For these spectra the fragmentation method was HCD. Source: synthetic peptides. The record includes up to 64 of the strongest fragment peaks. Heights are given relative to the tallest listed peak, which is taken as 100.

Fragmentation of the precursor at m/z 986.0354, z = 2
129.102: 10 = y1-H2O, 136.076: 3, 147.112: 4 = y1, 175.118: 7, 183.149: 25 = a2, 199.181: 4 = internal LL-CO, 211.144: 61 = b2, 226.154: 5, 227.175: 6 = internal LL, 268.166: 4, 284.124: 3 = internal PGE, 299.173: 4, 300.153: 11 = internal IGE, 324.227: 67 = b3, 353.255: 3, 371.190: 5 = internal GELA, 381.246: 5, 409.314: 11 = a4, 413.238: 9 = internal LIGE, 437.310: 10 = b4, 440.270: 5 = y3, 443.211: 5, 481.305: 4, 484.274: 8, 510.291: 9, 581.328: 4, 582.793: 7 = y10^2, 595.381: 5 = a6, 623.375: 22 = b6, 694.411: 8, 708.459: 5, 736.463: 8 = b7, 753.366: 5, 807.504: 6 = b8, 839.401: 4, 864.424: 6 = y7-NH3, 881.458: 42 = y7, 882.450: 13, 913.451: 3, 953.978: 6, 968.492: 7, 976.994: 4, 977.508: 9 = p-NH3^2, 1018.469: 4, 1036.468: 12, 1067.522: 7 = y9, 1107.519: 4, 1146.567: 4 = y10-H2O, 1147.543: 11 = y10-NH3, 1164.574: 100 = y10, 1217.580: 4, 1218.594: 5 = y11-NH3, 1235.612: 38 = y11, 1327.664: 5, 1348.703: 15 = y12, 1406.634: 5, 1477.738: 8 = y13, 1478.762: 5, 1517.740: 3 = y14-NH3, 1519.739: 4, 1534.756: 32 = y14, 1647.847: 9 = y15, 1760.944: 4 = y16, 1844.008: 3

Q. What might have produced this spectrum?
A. PLLIGELAPGEPSQERHK
How sure: high

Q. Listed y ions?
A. y1, y3, y7, y9, y10, y11, y12, y13, y14, y15 and y16.